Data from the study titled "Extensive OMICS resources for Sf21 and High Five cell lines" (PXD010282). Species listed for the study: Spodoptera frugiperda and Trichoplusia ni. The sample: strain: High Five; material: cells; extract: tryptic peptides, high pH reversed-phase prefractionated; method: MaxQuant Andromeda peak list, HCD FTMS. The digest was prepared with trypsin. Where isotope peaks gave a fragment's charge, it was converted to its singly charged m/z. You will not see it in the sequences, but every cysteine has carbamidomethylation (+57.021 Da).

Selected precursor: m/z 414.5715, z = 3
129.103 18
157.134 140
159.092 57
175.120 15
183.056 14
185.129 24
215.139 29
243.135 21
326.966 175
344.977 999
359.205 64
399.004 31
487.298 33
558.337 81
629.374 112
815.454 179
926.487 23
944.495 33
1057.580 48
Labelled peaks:
m/z 175.120: y1
m/z 359.205: y3
m/z 487.298: y4
m/z 558.337: y5
m/z 629.374: y6
m/z 815.454: y7
m/z 944.495: y8
m/z 1057.580: y9
m/z 185.129: b2
m/z 926.487: y8-H2O
m/z 157.134: a2
m/z 159.092: immonium W
Sequence: AILEWAAKPSR
Assignment confidence: firm, 99%
Calculated mass: 1240.6928 Da
Explained intensity: 39%
Bond coverage: 8 of 10
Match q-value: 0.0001
Order not shown by the fragments: A1-I2, P9-S10